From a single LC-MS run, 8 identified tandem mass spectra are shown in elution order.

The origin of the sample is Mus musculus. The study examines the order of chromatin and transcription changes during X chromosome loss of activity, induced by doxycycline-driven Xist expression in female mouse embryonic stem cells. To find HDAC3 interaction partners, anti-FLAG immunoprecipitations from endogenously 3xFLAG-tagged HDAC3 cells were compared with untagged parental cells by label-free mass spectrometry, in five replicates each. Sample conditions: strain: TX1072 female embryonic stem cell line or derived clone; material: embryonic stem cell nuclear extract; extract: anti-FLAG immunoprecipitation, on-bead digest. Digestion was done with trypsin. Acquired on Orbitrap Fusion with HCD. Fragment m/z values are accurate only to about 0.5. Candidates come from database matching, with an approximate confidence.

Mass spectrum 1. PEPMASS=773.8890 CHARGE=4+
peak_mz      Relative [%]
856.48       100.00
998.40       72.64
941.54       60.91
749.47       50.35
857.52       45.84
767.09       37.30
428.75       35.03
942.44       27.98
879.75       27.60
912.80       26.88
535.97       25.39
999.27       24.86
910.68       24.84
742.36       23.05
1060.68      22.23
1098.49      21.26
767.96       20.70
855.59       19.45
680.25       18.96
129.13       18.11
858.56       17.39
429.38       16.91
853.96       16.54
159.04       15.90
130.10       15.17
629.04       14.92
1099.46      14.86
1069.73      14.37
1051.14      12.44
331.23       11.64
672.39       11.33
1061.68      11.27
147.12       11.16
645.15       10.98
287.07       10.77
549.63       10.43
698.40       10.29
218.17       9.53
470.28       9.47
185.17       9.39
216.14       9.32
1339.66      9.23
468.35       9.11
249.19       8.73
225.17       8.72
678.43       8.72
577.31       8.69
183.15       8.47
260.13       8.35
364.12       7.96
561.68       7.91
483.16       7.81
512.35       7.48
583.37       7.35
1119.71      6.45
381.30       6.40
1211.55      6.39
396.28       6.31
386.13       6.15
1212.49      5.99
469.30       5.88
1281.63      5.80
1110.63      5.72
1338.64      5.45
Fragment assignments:
m/z 147.12: y(1)
m/z 260.13: y(2)
m/z 856.48: y(7)
m/z 1281.63: y(12)
m/z 1338.64: y(13)
m/z 941.54: y(19)++
m/z 998.40: y(20)++
m/z 1098.49: b(9)
m/z 549.63: b(9)++
m/z 1211.55: b(10)
m/z 1069.73: b(21)++
m/z 129.13: y(1)-H2O
m/z 742.36: y(6)-NH3
m/z 1060.68: b(21)-H2O++
m/z 249.19: a(2)
m/z 483.16: a(4)
m/z 159.04: immonium W
m/z 857.52: y(7) iso1
m/z 1099.46: b(9) iso1
m/z 1212.49: b(10) iso1
Best hit: FEPHQESGWLGDGVSKGPAASVPLQEELK (strong)
Elemental formula: C138H210N36O45; Monoisotopic mass: 3091.5251 Da; Order taken from the database: F1-W9, G11-K16, P18-S21, P23-E27

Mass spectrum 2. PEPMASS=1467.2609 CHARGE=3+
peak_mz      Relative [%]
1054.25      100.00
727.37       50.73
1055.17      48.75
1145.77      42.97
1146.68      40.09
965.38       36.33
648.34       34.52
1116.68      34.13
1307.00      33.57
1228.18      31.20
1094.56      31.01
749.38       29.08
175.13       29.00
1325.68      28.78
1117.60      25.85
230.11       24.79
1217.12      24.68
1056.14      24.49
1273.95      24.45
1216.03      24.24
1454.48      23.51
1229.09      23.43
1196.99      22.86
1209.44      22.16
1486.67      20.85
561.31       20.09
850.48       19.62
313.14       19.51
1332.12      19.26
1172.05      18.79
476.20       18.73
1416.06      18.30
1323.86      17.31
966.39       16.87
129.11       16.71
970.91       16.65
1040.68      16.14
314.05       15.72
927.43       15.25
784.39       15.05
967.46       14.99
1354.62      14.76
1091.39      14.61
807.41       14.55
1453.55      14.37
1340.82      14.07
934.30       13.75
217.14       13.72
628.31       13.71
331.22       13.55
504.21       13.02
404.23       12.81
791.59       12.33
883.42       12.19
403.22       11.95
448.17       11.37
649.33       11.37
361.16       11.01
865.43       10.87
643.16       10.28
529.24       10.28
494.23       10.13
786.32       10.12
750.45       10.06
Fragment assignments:
m/z 175.13: y(1)
m/z 403.22: y(3)
m/z 504.21: y(4)
m/z 561.31: y(5)
m/z 648.34: y(6)
m/z 749.38: y(7)
m/z 850.48: y(8)
m/z 965.38: y(9)
m/z 1094.56: y(10)
m/z 1209.44: y(11)
m/z 1453.55: y(13)
m/z 727.37: y(13)++
m/z 784.39: y(14)++
m/z 970.91: y(18)++
m/z 1323.86: y(25)++
m/z 230.11: b(2)
m/z 331.22: b(3)
m/z 494.23: b(4)
m/z 807.41: b(7)
m/z 313.14: b(3)-H2O
m/z 476.20: b(4)-H2O
m/z 1307.00: b(24)-H2O++
m/z 649.33: y(6) iso1
m/z 750.45: y(7) iso1
m/z 966.39: y(9) iso1
Best hit: TQTYPTDWSDDESNNPFSSTDANGDSNPFDEDTTSGTEVR (strong)
Elemental formula: C181H259N49O80; Monoisotopic mass: 4398.7705 Da; Order taken from the database: T1-Q2, P5-D7, W8-N15, P16-A22, N23-S26, P28-F29, E38-V39

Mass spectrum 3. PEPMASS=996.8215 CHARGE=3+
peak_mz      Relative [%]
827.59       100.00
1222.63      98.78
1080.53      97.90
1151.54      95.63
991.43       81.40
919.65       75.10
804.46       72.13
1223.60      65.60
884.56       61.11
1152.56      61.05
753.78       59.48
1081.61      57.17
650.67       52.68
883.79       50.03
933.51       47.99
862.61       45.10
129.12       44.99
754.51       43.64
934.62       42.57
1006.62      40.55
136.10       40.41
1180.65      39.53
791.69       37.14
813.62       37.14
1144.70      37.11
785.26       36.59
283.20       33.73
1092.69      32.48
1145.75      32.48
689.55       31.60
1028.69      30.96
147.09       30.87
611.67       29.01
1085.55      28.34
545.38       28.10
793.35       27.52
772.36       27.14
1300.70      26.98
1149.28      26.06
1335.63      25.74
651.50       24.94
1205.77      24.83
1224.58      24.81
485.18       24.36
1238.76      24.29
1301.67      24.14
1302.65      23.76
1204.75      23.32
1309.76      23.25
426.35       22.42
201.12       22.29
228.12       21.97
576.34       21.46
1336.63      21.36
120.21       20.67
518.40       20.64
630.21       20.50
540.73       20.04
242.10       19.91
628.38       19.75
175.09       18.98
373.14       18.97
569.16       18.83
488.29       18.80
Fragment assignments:
m/z 147.09: y(1)
m/z 488.29: y(4)
m/z 545.38: y(5)
m/z 804.46: y(8)
m/z 933.51: y(9)
m/z 1080.53: y(10)
m/z 540.73: y(10)++
m/z 1151.54: y(11)
m/z 576.34: y(11)++
m/z 1222.63: y(12)
m/z 1335.63: y(13)
m/z 1144.70: y(21)++
m/z 373.14: b(3)
m/z 630.21: b(5)
m/z 772.36: b(7)
m/z 1085.55: b(10)
m/z 689.55: b(12)++
m/z 753.78: b(13)++
m/z 827.59: b(14)++
m/z 883.79: b(15)++
m/z 919.65: b(16)++
m/z 1028.69: b(18)++
m/z 129.12: y(1)-H2O
m/z 228.12: y(2)-H2O
m/z 485.18: b(4)-NH3
m/z 120.21: immonium F
m/z 136.10: immonium Y
m/z 1081.61: y(10) iso1
m/z 1152.56: y(11) iso1
m/z 1223.60: y(12) iso1
m/z 1336.63: y(13) iso1
Best hit: KEDEKAAAEIYEEFLAAFEGSDGNKVK (very strong)
Elemental formula: C132H202N32O47; Monoisotopic mass: 2987.4400 Da; Order taken from the database: K1-D3, E4-K5, A8-I10, Y11-E12, G20-D22, N24-V26

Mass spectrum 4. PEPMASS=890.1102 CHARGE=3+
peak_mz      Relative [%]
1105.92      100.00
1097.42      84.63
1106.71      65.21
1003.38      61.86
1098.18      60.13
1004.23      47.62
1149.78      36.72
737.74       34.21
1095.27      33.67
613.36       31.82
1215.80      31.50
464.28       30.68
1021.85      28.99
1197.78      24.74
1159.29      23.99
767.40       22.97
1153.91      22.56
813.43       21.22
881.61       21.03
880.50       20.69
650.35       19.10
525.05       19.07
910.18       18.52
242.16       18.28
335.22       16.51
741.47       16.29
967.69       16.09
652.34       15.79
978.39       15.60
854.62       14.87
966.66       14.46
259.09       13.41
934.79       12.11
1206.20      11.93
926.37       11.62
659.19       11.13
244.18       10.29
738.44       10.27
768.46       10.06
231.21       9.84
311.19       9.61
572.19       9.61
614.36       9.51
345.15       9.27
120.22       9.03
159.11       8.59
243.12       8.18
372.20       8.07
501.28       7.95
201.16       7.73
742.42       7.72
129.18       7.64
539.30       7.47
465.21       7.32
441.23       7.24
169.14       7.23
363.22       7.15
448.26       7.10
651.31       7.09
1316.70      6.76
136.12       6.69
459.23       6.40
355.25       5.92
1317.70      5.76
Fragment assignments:
m/z 539.30: y(4)
m/z 652.34: y(5)
m/z 767.40: y(6)
m/z 880.50: y(7)
m/z 525.05: y(9)++
m/z 1003.38: y(17)++
m/z 1097.42: y(19)++
m/z 1153.91: y(20)++
m/z 129.18: b(2)
m/z 363.22: b(4)
m/z 345.15: b(4)-H2O
m/z 459.23: b(5)-NH3
m/z 335.22: a(4)
m/z 448.26: a(5)
m/z 120.22: immonium F
m/z 136.12: immonium Y
m/z 768.46: y(6) iso1
Best hit: AGFSLSTPFRPCIENPALDLSNYR (strong)
Elemental formula: C119H182N32O36S; Monoisotopic mass: 2667.3115 Da; Order taken from the database: A1-G2, F3-S4, S6-T7, P8-N15, P16-A17, S21-R24

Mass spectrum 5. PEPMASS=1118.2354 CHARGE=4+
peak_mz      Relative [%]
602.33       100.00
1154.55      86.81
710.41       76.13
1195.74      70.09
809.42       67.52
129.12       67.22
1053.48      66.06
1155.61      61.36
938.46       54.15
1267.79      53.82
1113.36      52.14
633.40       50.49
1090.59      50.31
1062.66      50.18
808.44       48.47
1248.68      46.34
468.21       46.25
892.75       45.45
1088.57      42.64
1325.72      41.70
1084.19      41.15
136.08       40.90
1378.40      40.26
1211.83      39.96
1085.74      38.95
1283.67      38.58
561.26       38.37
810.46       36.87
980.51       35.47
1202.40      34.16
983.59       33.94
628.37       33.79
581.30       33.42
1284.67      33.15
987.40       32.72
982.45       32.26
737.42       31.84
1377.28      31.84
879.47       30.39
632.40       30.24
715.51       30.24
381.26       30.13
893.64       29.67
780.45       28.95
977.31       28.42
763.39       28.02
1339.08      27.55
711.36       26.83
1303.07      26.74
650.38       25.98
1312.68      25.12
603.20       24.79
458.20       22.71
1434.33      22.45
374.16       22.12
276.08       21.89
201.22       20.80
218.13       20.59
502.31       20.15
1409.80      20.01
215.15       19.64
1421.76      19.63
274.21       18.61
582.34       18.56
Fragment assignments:
m/z 218.13: y(2)
m/z 381.26: y(3)
m/z 468.21: y(4)
m/z 581.30: y(5)
m/z 710.41: y(6)
m/z 809.42: y(7)
m/z 938.46: y(8)
m/z 1053.48: y(9)
m/z 1154.55: y(10)
m/z 1283.67: y(11)
m/z 808.44: y(14)++
m/z 1434.33: y(37)+++
m/z 1303.07: b(23)++
m/z 129.12: y(1)-H2O
m/z 763.39: b(14)-H2O++
m/z 136.08: immonium Y
m/z 711.36: y(6) iso1
m/z 810.46: y(7) iso1
m/z 1155.61: y(10) iso1
m/z 1284.67: y(11) iso1
Best hit: GIKTCNCETEDYGEKFDENDVITCFANFETDEVELSYAK (strong)
Elemental formula: C192H285N45O72S3; Monoisotopic mass: 4468.9185 Da; Order taken from the database: G1-I2, K3-T23, C24-F25, A26-F28, A38-K39

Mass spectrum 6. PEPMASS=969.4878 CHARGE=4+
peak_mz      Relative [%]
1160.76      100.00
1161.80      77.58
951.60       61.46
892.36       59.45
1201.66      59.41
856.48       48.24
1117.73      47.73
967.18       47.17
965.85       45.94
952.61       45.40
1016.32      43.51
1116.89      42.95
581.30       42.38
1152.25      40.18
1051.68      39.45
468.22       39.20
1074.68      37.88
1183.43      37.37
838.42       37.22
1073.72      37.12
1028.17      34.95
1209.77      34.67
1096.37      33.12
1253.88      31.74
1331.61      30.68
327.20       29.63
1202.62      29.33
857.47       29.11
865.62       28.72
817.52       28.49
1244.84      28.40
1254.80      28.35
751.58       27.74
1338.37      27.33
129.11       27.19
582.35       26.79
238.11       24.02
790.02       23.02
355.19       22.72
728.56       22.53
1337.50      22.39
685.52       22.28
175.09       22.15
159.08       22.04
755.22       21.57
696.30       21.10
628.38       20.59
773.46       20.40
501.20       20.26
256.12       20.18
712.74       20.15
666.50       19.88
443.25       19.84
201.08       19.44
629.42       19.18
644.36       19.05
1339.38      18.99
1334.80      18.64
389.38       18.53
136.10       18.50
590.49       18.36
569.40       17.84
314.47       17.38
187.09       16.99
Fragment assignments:
m/z 175.09: y(1)
m/z 443.25: y(3)
m/z 590.49: y(4)
m/z 1074.68: y(9)
m/z 1331.61: y(12)
m/z 666.50: y(12)++
m/z 751.58: y(14)++
m/z 965.85: y(18)++
m/z 1016.32: y(19)++
m/z 1116.89: y(21)++
m/z 1160.76: y(22)++
m/z 1253.88: y(24)++
m/z 892.36: y(26)+++
m/z 728.56: b(6)
m/z 501.20: b(9)++
m/z 1201.66: b(11)
m/z 685.52: b(13)++
m/z 201.08: a(2)
m/z 644.36: y(5)-NH3 or y(18)+++
m/z 865.62: b(17)++ or y(16)++
m/z 1073.72: y(20)++ or b(21)++
m/z 1244.84: y(11) or y(24)-H2O++
m/z 1202.62: b(11) iso1
Best hit: LDLEEKEGSLSPASVSSDTLSDLGISGLQDGLAFHMR (strong)
Elemental formula: C165H268N44O61S; Monoisotopic mass: 3873.8942 Da; Order taken from the database: L1-K6, E7-S9, L10-S11, P12-A13, S14-V15, S17-D18, L20-L23, G24-I25, S26-L28, Q29-A33, H35-M36

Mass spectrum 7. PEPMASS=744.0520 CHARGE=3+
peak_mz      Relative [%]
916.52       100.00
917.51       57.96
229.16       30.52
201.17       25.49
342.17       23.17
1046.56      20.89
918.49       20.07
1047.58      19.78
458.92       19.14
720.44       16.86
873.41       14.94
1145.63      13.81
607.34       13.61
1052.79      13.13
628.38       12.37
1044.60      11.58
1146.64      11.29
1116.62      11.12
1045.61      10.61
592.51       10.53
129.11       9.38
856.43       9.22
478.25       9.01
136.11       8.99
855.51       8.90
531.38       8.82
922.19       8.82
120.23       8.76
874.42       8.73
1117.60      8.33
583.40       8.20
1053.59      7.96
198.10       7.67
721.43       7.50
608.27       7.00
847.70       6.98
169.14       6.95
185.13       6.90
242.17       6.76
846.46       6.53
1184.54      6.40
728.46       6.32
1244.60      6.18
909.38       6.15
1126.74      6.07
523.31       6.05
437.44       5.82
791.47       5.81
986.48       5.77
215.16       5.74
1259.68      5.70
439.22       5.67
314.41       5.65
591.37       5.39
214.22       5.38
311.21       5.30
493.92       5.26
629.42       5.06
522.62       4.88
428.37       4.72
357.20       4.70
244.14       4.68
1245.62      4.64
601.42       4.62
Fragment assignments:
m/z 478.25: y(4)
m/z 591.37: y(5)
m/z 720.44: y(6)
m/z 916.52: y(8)
m/z 458.92: y(8)++
m/z 1116.62: y(10)
m/z 1244.60: y(11)
m/z 242.17: b(2)
m/z 873.41: b(8)
m/z 986.48: b(9)
m/z 601.42: b(11)++
m/z 439.22: b(4)-NH3
m/z 856.43: b(8)-NH3
m/z 1184.54: b(11)-NH3
m/z 592.51: b(11)-H2O++
m/z 214.22: a(2)
m/z 721.43: y(6) iso1
m/z 874.42: b(8) iso1
m/z 917.51: y(8) iso1
m/z 1117.60: y(10) iso1
m/z 1245.62: y(11) iso1
Best hit: QLDVSSNELQSLPVELCSLR (strong)
Elemental formula: C94H160N26O34S; Monoisotopic mass: 2229.1311 Da; Order taken from the database: Q1-L2, D3-E8, P13-V14, C17-R20

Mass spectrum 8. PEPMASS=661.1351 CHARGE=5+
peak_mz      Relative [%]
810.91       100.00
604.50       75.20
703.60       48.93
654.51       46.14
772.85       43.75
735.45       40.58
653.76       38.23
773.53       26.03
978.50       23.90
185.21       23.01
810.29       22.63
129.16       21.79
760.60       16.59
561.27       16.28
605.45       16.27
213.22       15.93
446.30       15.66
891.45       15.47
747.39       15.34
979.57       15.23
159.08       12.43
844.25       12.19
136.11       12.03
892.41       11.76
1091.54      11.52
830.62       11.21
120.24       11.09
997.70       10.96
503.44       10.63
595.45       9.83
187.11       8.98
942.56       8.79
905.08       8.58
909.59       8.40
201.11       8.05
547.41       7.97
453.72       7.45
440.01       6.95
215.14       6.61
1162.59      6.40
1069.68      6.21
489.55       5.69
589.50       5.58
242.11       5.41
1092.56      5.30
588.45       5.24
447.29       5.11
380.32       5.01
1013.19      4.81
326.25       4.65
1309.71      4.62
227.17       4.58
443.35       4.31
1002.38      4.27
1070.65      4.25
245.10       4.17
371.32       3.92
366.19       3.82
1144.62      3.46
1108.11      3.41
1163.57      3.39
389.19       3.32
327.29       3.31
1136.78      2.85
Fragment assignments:
m/z 389.19: y(3)
m/z 446.30: y(4)
m/z 561.27: y(5)
m/z 747.39: y(6)
m/z 891.45: y(8)
m/z 978.50: y(9)
m/z 1091.54: y(10)
m/z 1309.71: y(12)
m/z 185.21: b(2)
m/z 453.72: b(8)++
m/z 503.44: b(9)++
m/z 604.50: b(11)++
m/z 653.76: b(12)++
m/z 703.60: b(13)++
m/z 1144.62: y(11)-H2O
m/z 120.24: immonium F
m/z 159.08: immonium W
m/z 447.29: y(4) iso1
m/z 979.57: y(9) iso1
Best hit: ALRGHSHFVSDVVISSDGQFALSGSWDGTLR (very strong)
Elemental formula: C145H221N43O46; Monoisotopic mass: 3300.6276 Da; Order taken from the database: A1-L2, R3-F8, S10-D11, I14-Q19, F20-A21, G24-S25, T29-R31